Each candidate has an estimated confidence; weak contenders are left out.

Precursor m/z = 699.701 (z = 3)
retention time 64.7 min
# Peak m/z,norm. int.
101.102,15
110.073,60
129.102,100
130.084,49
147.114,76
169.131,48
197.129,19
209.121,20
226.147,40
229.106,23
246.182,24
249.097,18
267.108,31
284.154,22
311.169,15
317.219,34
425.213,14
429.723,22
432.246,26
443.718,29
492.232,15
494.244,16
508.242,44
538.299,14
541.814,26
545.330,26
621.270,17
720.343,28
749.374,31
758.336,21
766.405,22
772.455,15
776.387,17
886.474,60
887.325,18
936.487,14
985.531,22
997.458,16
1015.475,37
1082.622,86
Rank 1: KPWAHEHEPVNNLLDAVK (almost certain)
Calculated mass: 2096.0803 Da
Cleavages seen: 10 of 17
Order not shown by the fragments: K1-E6, P9-N11
Fragment matches:
m/z 110.073: Imm-H
m/z 129.102: y1-H2O
m/z 147.114: y1
m/z 197.129: internal PV
m/z 246.182: y2
m/z 249.097: internal HE-H2O
m/z 267.108: internal HE
m/z 317.219: y3
m/z 425.213: internal PVNN
m/z 432.246: y4
m/z 443.718: b7^2
m/z 492.232: internal PWAH
m/z 508.242: b8^2
m/z 538.299: internal PVNNL
m/z 541.814: y10^2
m/z 545.330: y5
m/z 720.343: b12^2
m/z 749.374: b6
m/z 758.336: internal PWAHEH
m/z 772.455: y7
m/z 997.458: b8-H2O
m/z 1015.475: b8
m/z 1082.622: y10

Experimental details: Organism(s): Solanum tuberosum. The study compares tuber proteomes of potato cultivars and diploid Solanum hybrid clones that are highly resistant or susceptible to the soft-rot bacterium Dickeya solani. Tubers were wounded and inoculated with bacteria, mock-inoculated with water, or left intact, and sampled 8 hours later for label-free proteomics. Lyophilized tuber tissue solubilized in ammonium bicarbonate/SDS, acetone precipitated, Lys-C and trypsin digested; nanoACQUITY BEH C18 nano-LC (5-35% acetonitrile, 180 min) coupled to Q Exactive, data-dependent MS/MS. Proteins were proteolysed with trypsin. Data were collected on Q Exactive.